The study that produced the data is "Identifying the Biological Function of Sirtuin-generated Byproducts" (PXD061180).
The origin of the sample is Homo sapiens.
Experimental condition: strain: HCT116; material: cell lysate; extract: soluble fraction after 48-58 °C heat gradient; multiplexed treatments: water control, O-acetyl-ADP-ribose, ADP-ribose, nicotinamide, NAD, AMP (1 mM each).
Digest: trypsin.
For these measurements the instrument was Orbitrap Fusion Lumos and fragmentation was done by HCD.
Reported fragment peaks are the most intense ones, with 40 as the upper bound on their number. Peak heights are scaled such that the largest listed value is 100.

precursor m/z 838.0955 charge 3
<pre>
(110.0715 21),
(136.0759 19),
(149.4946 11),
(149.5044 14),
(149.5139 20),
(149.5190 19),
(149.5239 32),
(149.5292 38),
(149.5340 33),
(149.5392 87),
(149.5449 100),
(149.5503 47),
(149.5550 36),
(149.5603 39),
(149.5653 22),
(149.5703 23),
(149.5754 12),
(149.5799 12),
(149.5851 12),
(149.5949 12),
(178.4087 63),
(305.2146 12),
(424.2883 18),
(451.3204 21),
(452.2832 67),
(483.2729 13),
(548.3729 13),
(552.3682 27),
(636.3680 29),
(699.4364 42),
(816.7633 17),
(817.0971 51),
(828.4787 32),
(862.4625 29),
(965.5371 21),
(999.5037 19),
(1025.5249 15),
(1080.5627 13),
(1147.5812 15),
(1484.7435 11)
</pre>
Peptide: [TMTpro]-FPSPEYM[Oxidation]IFDHEFTK[TMTpro]
How sure: confident
PTMs: a TMTpro tag on the N-terminus, oxidation on M7 and a TMTpro tag on K15
Theoretical neutral mass: 2511.2641 Da
Share of listed intensity explained: 35%
Bond coverage: 10 of 14
Taxon: Homo sapiens
Measured neutral mass: 2511.265 Da
Marked peaks:
| m/z | ion |
|---|---|
| 451.3204 | y1 |
| 552.3682 | y2 |
| 699.4364 | y3 |
| 828.4787 | y4 |
| 965.5371 | y5 |
| 483.2729 | y5++ |
| 1080.5627 | y6 |
| 452.2832 | b1 |
| 636.3680 | b3 |
| 862.4625 | b5 |
| 1025.5249 | b6 |
| 424.2883 | a1 |
| 816.7633 | parent-CH4SO+++ |
| 110.0715 | imm H |
| 136.0759 | imm Y |
| 305.2146 | cleaved tag |